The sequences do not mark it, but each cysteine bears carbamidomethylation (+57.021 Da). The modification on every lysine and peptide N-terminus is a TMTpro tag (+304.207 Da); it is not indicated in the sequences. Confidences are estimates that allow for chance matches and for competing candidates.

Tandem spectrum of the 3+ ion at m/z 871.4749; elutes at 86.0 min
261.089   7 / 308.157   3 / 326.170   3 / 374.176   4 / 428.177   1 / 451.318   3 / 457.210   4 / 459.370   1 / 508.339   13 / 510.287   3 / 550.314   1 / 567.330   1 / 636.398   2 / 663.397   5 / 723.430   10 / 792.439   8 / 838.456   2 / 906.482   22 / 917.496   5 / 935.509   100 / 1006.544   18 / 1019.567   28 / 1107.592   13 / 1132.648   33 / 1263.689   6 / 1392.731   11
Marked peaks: internal ME = 261.089 | internal IME = 374.176 | internal PDSQ = 428.177 | y1 = 451.318 | y2 = 508.339 | b3 = 550.314 | y3 = 636.398 | b4 = 663.397 | y4 = 723.430 | b5 = 792.439 | y5 = 838.456 | b6 = 906.482 | y6-H2O = 917.496 | y6 = 935.509 | y7 = 1006.544 | b7 = 1019.567 | y8 = 1107.592 | b8 = 1132.648 | b9 = 1263.689 | b10 = 1392.731
Assignment: GTSLENLIMEITAPDSQGK
How sure: 0.99
Modifications: only the fixed ones
Formula: C100[13C]14H192N24[15N]4O38S
Precursor error: +0.2 ppm
Bond coverage: 16 of 18
Measured neutral mass: 2611.403 Da
Order not shown by the fragments: G1-S3

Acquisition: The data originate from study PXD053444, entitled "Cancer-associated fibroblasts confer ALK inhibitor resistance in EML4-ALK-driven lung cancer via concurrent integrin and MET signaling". The analysed material came from Homo sapiens. Sample conditions: run type: fraction series; extract: whole proteome (no phospho-enrichment); tmt channels: vehicle (DMSO) or ALK inhibitor (AL1), monoculture or coculture with fibroblasts, 4 replicates each; fraction: 18. For digestion, trypsin was used. Instrument of acquisition: Q Exactive.